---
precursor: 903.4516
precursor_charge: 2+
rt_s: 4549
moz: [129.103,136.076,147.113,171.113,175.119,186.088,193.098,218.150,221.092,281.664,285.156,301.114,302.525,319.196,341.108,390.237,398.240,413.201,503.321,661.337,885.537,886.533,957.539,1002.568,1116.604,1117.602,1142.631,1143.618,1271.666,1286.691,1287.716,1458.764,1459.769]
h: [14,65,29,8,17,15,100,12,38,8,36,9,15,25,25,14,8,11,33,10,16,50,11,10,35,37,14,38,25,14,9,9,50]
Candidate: GYQGDGLDDPTAILATAK
Reliability: very likely
Modified residues: none; Explained intensity: 47%; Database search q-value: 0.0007; Neutral mass: 1804.889 Da
Peaks accounted for: {"a2": 193.098, "immonium Y": 136.076, "b2": 221.092, "y5": 503.321, "y1": 147.113, "y3": 319.196, "y9": 885.537, "internal-QG": 186.088, "y4": 390.237, "y1-H2O": 129.103, "y2": 218.150, "internal-QGD": 301.114, "internal-GL": 171.113}

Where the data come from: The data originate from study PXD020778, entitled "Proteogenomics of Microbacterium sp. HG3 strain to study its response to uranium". Taxon: Microbacterium sp. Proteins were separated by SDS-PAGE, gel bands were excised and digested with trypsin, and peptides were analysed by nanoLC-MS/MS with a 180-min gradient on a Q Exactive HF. The sample: strain: HG3. Proteolytic enzyme: trypsin. Data acquired on Q Exactive HF.